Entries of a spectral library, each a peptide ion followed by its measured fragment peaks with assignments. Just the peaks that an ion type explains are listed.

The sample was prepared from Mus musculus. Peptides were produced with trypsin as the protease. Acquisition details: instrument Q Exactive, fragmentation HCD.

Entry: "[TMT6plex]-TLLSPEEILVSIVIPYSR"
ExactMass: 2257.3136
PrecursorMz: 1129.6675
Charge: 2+
mz: [175.119,199.108,227.103,230.170,303.223,331.218,356.145,416.308,426.290,444.302,505.241,522.268,529.392,557.386,616.423,626.407,635.351,644.418,870.514,934.538,999.557,1112.640,1614.903,1615.916,1701.932,1702.934]
ab: [19,7,7,74,28,100,11,30,15,99,13,45,21,77,13,10,9,54,7,12,19,11,17,22,8,10]
assignment: ["y1","int PE-CO","int PE","intact tag","a1","b1","int PEE","a2","b2-H2O","b2","y4-NH3","y4","a3","b3","a4","b4-H2O","y5","b4","b6","y8","b7","b8","y14","y14+i","y15","y15+i"]
Chance of being right: 0.99

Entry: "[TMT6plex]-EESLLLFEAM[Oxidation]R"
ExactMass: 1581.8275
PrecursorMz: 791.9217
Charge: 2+
mz: [112.087,120.081,158.093,175.119,230.170,277.119,329.194,331.218,359.213,460.261,488.256,496.273,547.293,557.278,575.288,605.304,660.377,670.361,688.372,718.388,759.922,801.456,831.474,914.541,944.558,1031.590,1061.611,1160.633,1190.653]
ab: [5,27,14,34,36,8,29,18,27,8,22,13,5,5,21,6,10,6,38,6,100,53,7,37,5,11,7,10,6]
assignment: ["Imm-R-NH3","Imm-F","y1-NH3","y1","intact tag","int FE","y3-CH4SO","a1","b1","a2","b2","y8-NH3^2","a3","b3-H2O","b3","y5-CH4SO","a4","b4-H2O","b4","y6-CH4SO","prec-CH4SO^2","b5","y7-CH4SO","b6","y8-CH4SO","y9-CH4SO","b7","y10-CH4SO","b8"]
Chance of being right: 0.99

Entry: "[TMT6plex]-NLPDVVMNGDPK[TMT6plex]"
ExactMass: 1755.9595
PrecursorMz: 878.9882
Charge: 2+
mz: [213.087,230.170,312.156,316.219,344.213,376.276,411.225,429.303,455.318,457.298,473.329,652.350,669.377,768.445,839.518,867.513,890.461,1267.619,1284.648,1300.668]
ab: [4,42,4,8,47,13,2,17,2,19,100,2,19,5,1,5,2,1,5,1]
assignment: ["int PD","intact tag","int PDV","a1","b1","y1","int PDVV","a2","y2-H2O","b2","y2","b4-NH3","b4","b5","a6","b6","y6","b10-NH3","b10","y10"]
Chance of being right: 0.99

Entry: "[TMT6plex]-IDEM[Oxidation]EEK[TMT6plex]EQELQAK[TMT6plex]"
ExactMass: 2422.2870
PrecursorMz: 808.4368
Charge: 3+
mz: [230.171,315.260,343.255,376.276,447.314,458.282,559.328,575.372,587.325,688.456,716.434,716.937,787.104,787.438,799.404,817.499,928.445,928.536,945.558]
ab: [89,16,16,30,22,39,8,14,14,15,7,7,60,100,8,6,6,5,5]
assignment: ["intact tag","a1","b1","y1","y2","b2","a3","y3","b3","y4","y8^2","y8^2+i","prec-CH4SO^3","prec-CH4SO^3+i","b5-CH4SO","y5","b6-CH4SO","y6-NH3","y6"]
Chance of being right: 0.99

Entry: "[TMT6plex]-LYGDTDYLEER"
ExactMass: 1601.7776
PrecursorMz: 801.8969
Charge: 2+
mz: [102.055,112.087,136.076,158.093,175.119,217.082,230.170,249.160,277.155,286.151,287.135,304.162,315.260,343.254,478.323,506.318,563.341,678.366,709.352,779.413,894.441,925.426,1057.504,1260.534]
ab: [4,4,24,12,54,3,100,6,4,6,7,50,31,37,5,13,6,30,54,4,44,17,12,8]
assignment: ["Imm-E","Imm-R-NH3","Imm-Y","y1-NH3","y1","int DT","intact tag","int YL-CO","int YL","y2-H2O","y2-NH3","y2","a1","b1","a2","b2","b3","b4","y5","b5","b6","y7","b7","y10"]
Chance of being right: 0.99

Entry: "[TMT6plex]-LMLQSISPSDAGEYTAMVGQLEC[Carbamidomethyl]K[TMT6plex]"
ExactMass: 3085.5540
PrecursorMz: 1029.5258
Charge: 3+
mz: [136.076,157.097,185.092,186.087,187.072,230.170,282.109,285.156,300.119,315.260,343.255,371.157,376.276,387.151,474.295,536.307,557.221,587.379,647.339,665.349,715.438,778.435,784.460,802.470,887.560,897.543,906.492,915.554,963.514,984.575,1002.587,1062.581]
ab: [52,11,12,13,17,81,19,11,36,10,26,18,75,14,36,100,23,32,18,85,49,36,24,48,11,38,12,63,73,16,83,14]
assignment: ["Imm-Y","int VG","int SP","int GQ","int DA","intact tag","int PSD-H2O","int VGQ","int PSD","a1","b1","int PSDA","y1","int SPSD","b2","y2","int PSDAGE","b3","y3-H2O","y3","b4","y4","b5-H2O","b5","a6","b6-H2O","y5","b6","y6","b7-H2O","b7","y7"]
Chance of being right: 0.99